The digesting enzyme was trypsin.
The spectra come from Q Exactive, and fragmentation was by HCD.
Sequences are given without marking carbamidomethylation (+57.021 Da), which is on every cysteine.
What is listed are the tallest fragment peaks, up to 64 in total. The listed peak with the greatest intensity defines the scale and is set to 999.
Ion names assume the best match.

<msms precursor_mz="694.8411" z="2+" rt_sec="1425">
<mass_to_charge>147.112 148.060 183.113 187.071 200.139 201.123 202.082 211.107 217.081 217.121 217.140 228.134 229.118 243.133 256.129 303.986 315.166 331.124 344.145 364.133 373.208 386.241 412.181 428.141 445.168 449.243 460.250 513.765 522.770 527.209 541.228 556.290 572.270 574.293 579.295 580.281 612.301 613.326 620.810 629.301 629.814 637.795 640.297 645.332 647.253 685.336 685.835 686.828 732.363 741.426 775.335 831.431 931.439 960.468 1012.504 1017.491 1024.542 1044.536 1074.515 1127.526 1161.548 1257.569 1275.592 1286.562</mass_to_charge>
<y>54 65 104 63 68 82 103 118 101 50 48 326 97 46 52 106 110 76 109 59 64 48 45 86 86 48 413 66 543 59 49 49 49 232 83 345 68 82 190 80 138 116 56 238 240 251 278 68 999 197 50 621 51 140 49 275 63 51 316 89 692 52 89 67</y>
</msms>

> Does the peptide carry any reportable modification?
The answer is no.

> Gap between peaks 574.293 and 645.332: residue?
The distance between the peaks is 71.039, which fits the residue mass of alanine (A), 71.037.

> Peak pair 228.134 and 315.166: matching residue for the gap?
Spacing 87.032 -> serine (S), residue mass 87.032.

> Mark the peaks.
460.250: y4, 574.293: y5 +N, 645.332: y6 +A, 732.363: y7 +S, 831.431: y8 +V, 960.468: y9 +E, 1017.491: y10 +G, 1074.515: y11 +G, 1161.548: y12 +S, 1275.592: y13 +N, 228.134: b2 +IN, 315.166: b3 +S, 1127.526: b12, 572.270: y12-H2O²⁺, 1257.569: y13-H2O, 211.107: b2-NH3, 412.181: b5-NH3, 541.228: b6-NH3, 640.297: b7-NH3, 200.139: a2, 685.835: prec-H2O²⁺, 187.071: GE internal, 201.123: EV-CO internal, 202.082: NS internal, 229.118: EV internal, 331.124: SGGE internal

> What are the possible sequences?
INSGGEVSANPTSR
Certainty: 99%
Alternative assignments: n/a

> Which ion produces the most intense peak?
The annotation at m/z 732.363 is y7, which stands for the last 7 residues (SANPTSR), charge 1+.

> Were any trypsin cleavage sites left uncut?
There are none.